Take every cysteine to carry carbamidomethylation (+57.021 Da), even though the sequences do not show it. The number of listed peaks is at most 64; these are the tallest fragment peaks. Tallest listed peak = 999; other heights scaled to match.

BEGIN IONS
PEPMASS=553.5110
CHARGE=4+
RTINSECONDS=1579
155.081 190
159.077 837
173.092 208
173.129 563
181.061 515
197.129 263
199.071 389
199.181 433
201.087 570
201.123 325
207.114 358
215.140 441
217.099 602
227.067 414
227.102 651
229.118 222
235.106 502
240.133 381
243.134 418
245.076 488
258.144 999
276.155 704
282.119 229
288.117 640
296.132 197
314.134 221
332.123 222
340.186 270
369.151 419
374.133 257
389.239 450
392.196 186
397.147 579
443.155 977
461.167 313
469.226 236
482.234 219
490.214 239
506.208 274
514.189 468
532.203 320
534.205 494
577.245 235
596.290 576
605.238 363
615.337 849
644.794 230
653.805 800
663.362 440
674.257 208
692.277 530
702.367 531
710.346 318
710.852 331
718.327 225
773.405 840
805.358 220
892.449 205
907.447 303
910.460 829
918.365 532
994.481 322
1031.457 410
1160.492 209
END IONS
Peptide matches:
1. EDFSAELIDSGHHASPEIEK (prob. 0.99)
Mods: none | Theoretical neutral mass: 2210.0128 Da | Error: +1.0 ppm | Intensity explained: 43% | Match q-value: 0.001 | Neutral mass: 2210.015 Da | Peptide ends: one end was not made by the enzyme | Order not shown by the fragments: E1-D2, F3-L7, S10-H12, P16-E17, E19-K20
Assignments: y2 (276.155), y3 (389.239), y5 (615.337), y6 (702.367), y7 (773.405), y8 (910.460), y11++ (596.290), y12++ (653.805), y13++ (710.346), b2 (245.076), y2-H2O (258.144), y8-H2O (892.449), y12-H2O++ (644.794), b2-H2O (227.067), b3-H2O (374.133), b4-H2O (461.167), b5-H2O (532.203), int. SGH (282.119), int. SAE (288.117), int. SPE (314.134), int. PEI (340.186), int. DSGH (397.147), int. PEIE (469.226), y13++ iso1 (710.852)

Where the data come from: The proteins had been digested by trypsin. Precursors were fragmented using HCD; instrument: Q Exactive HF.